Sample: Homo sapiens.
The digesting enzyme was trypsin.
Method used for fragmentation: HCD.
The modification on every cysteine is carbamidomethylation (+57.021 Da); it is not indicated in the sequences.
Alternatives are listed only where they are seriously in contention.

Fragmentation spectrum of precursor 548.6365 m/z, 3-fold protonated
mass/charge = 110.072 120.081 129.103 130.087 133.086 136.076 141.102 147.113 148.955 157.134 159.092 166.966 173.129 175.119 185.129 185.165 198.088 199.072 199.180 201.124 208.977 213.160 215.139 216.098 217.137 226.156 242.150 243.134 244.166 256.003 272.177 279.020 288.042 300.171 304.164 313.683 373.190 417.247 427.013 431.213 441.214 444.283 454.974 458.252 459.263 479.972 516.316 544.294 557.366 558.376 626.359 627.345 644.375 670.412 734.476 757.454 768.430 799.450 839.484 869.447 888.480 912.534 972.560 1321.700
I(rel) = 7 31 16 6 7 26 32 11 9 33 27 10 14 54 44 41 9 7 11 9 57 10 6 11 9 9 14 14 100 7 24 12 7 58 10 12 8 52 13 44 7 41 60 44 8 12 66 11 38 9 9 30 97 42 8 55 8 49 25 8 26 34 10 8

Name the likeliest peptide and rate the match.
  LWMIQSQIQVIER, confident

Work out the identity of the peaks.
159.092 [immonium W], 175.119 [y1], 272.177 [a2], 300.171 [b2], 304.164 [y2], 313.683 [y5-H2O++], 373.190 [int MIQ], 417.247 [y3], 431.213 [b3], 516.316 [y4], 544.294 [b4], 626.359 [y5-H2O], 627.345 [y5-NH3], 644.375 [y5], 757.454 [y6], 869.447 [b7-H2O], 972.560 [y8]

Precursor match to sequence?
By calculation the m/z is 548.6361, which means an error of +0.7 ppm.

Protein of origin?
Leucine-rich repeat-containing protein 4C (LRRC4C, Q9HCJ2), residues 248 to 260.

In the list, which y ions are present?
y1, y2, y3, y4, y5, y6 and y8.

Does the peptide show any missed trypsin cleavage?
None.